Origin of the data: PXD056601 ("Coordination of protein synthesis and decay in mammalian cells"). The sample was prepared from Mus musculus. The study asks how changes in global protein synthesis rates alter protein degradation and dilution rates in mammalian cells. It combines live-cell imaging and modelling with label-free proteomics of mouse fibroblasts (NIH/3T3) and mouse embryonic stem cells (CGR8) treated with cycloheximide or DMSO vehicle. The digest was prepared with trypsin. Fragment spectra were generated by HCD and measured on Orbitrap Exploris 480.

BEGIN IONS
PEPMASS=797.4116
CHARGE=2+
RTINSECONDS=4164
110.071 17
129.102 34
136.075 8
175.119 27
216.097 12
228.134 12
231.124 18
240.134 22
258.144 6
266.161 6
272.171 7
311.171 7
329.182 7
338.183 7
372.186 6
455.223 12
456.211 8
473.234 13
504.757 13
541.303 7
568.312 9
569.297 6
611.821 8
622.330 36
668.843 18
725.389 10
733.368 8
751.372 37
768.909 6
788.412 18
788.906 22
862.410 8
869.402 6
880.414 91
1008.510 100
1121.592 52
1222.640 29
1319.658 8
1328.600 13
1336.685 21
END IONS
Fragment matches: 1008.51 -> y8; 880.41 -> y7; 1121.59 -> y9; 751.37 -> y6; 622.33 -> y5; 1222.64 -> y10; 175.12 -> y1; 240.13 -> b3-H2O; 788.91 -> precursor-NH3^2; 1336.69 -> y11; 788.41 -> precursor-H2O^2; 668.84 -> y11^2; 504.76 -> y8^2; 473.23 -> b5; 216.10 -> int(NT); 455.22 -> b5-H2O; 228.13 -> int(LN); 725.39 -> y12^2; 568.31 -> b6-H2O; 611.82 -> y10^2; 1319.66 -> y11-NH3; 862.41 -> y7-H2O; 456.21 -> b5-NH3; 136.08 -> Imm-Y; 733.37 -> y6-H2O; 338.18 -> y2; 329.18 -> int(LNT); 311.17 -> int(LNT-H2O); 258.14 -> b3; 372.19 -> b4; 768.91 -> y13^2; 569.30 -> b6-NH3
Suggested sequence: GSLNTLKEEGNLYR
ID confidence: 99%
Chemical formula: C68H112N20O24; Calculated mass: 1592.8158 Da; Precursor error: -4.5 ppm; Share of listed intensity explained: 86%; From protein: Protein misato homolog 1 (Msto1, Q2YDW2); Measured neutral mass: 1592.809 Da